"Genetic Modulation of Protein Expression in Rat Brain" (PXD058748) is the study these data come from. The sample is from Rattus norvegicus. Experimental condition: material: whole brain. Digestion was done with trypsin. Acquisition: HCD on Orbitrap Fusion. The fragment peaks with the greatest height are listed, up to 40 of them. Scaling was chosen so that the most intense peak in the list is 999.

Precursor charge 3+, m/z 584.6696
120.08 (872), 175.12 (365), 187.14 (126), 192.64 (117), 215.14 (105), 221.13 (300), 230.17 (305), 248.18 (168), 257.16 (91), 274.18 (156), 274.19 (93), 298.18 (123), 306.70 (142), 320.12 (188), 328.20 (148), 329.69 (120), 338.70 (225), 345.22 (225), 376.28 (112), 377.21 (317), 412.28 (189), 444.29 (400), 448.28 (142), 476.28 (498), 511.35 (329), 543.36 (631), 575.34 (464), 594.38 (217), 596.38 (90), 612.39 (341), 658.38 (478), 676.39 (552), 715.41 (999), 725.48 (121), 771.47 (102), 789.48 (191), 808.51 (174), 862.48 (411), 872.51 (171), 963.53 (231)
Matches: {"[TMT6plex]-M[Oxidation]VVTLTFGDVVAVR": "99%"}
PTMs: a TMT 6/10/11-plex tag on the N-terminus and oxidation on M1 | Elemental formula: C76[13C]4H135N18[15N]O22S | Precursor error: +0.9 ppm | Protein match: Fatty acid-binding protein, brain (Fabp7, P55051) | Observed mass: 1750.987 Da
Fragment assignments:
ion	m/z
F immonium	120.08
y1	175.12
int(TL-CO)	187.14
int(TL)	215.14
intact tag	230.17
y2-NH3	257.16
y2	274.19
int(FGD)	320.12
y3-NH3	328.20
y6(2+)	329.69
y3	345.22
b1	377.21
b2-CH4SO	412.28
y4	444.29
a2	448.28
b2	476.28
b3-CH4SO	511.35
y5	543.36
b3	575.34
b4-CH4SO	612.39
y6	658.38
b4	676.39
y7	715.41
b5-CH4SO	725.48
b5-H2O	771.47
b5	789.48
y8	862.48
b6-H2O	872.51
y9	963.53